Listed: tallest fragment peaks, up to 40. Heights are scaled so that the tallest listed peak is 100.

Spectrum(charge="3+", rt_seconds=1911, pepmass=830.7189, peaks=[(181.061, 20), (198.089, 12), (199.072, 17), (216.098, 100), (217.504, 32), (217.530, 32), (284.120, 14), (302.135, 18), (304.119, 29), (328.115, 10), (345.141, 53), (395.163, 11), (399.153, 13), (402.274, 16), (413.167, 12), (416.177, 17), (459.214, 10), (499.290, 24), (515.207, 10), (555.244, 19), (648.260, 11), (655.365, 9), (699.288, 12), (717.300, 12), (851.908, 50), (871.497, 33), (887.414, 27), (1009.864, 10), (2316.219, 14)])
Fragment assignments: {"402.274": "y4", "871.497": "y8", "851.908": "y17^2", "887.414": "y18^2 +A", "216.098": "b2 +SQ", "345.141": "b3 +E", "416.177": "b4 +A", "717.300": "b7 +TEA", "499.290": "y5-H2O", "198.089": "b2-H2O", "199.072": "b2-NH3", "328.115": "b3-NH3", "399.153": "b4-NH3", "699.288": "b7-H2O", "302.135": "int(EAT)", "515.207": "int(PSSAGD)"}
Candidate sequences:
* SQEATEAAPSSAGDMADTPRDAALK (highly likely, 90%)
PTMs: none; Formula: C100H164N30O42S; Theoretical neutral mass: 2489.1340 Da; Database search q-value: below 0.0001; Stretches of unproven order: S1-Q2, T5-A7, P9-D17, T18-D21, A22-K25

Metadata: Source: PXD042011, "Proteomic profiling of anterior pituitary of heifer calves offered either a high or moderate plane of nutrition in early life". Sample: Bos taurus. Sample conditions: material: anterior pituitary; time: 21 weeks of age. The peptides result from digestion with trypsin. Instrument: Q Exactive HF; fragmentation: HCD.